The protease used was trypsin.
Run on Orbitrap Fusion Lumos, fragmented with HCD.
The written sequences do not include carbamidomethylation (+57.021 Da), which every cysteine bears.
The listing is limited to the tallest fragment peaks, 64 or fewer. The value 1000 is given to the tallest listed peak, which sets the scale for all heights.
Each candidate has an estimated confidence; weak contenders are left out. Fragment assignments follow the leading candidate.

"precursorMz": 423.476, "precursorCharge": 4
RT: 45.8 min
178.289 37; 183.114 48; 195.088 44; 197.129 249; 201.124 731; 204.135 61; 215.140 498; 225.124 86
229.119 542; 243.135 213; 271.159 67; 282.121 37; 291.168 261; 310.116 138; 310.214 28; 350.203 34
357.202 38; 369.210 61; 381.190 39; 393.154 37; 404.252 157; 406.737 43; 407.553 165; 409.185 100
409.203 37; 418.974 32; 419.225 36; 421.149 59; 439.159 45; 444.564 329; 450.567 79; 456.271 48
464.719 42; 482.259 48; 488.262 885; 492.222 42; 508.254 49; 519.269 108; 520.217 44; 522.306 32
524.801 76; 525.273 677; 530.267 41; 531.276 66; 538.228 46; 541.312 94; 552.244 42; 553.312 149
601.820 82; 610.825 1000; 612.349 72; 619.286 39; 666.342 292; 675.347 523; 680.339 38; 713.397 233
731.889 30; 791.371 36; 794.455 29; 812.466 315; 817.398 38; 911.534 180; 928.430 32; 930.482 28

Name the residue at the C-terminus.
Residue: lysine (K).

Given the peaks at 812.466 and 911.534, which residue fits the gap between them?
It works out to 99.068, which fits valine (V) (residue mass 99.068).

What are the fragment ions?
y12²⁺	610.825
y14³⁺	488.262
a2	201.124
b2	229.119
y13²⁺	675.347
int(EL-CO)	215.140
y8	812.466
y13-H2O²⁺	666.342
y3	291.168
y7	713.397
int(EL)	243.135
y9	911.534
y12³⁺	407.553
y4	404.252
y11²⁺	553.312
int(N[Deamidated]GH)	310.116
int(N[Deamidated]GHV)	409.185
y5	541.312
int(EL-H2O)	225.124
y12-H2O²⁺	601.820
y13³⁺	450.567
y10²⁺	524.801
y6	612.349
y5²⁺	271.159
y15³⁺	531.276
y11³⁺	369.210
y2	204.135
y9²⁺	456.271
int(EN[Deamidated]GH)	439.159
int(GH)	195.088
y8²⁺	406.737
y7²⁺	357.202
precursor-H2O⁴⁺ iso1	419.225
y10³⁺	350.203
precursor-H2O⁴⁺	418.974
y14²⁺	731.889
y8-H2O	794.455

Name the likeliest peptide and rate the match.
* VELEN[Deamidated]GHVVTAHISGK 0.99

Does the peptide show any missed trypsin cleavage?
No missed sites.